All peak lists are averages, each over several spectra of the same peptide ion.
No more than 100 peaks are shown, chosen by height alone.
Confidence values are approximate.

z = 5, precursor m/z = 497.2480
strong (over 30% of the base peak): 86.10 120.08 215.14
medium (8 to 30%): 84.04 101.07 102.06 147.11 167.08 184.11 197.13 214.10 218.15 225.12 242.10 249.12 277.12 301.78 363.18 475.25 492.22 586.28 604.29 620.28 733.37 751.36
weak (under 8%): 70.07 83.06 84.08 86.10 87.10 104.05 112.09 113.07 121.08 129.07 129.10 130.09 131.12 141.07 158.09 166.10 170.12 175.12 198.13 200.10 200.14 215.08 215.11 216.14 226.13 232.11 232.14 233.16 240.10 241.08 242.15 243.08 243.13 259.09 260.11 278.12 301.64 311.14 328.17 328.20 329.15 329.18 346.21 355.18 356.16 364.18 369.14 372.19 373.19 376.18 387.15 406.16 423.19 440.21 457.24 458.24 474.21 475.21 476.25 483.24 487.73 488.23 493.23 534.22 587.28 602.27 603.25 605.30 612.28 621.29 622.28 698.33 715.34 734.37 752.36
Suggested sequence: AGLPNSSNALQQWNHLFEAEGAK [very likely, 90%]
Modified residues: none; Chemical formula: C109H164N32O35
Peak annotations:
70.07: Imm-P
84.04: Imm-E-H2O
84.08: Imm-K-NH3
86.10: Imm-L/I
87.10: Imm-L/I isotope
101.07: a2
102.06: Imm-E
120.08: Imm-F
121.08: Imm-F isotope
129.07: b2
129.10: y1-H2O
130.09: y1-NH3
147.11: y1
200.14: y2-H2O
218.15: y2
242.15: b3
249.12: internal-FE-CO
277.12: internal-FE
278.12: internal-FE isotope
329.15: internal-AEGA
376.18: y7++
387.15: internal-EAEG
457.24: y5-H2O
458.24: y5-H2O isotope
475.25: y5
476.25: y5 isotope
586.28: y6-H2O
587.28: y6-H2O isotope
604.29: y6
605.30: y6 isotope
715.34: y12++
751.36: y7
752.36: y7 isotope

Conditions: The origin of the sample is Escherichia coli. Fragmented by HCD.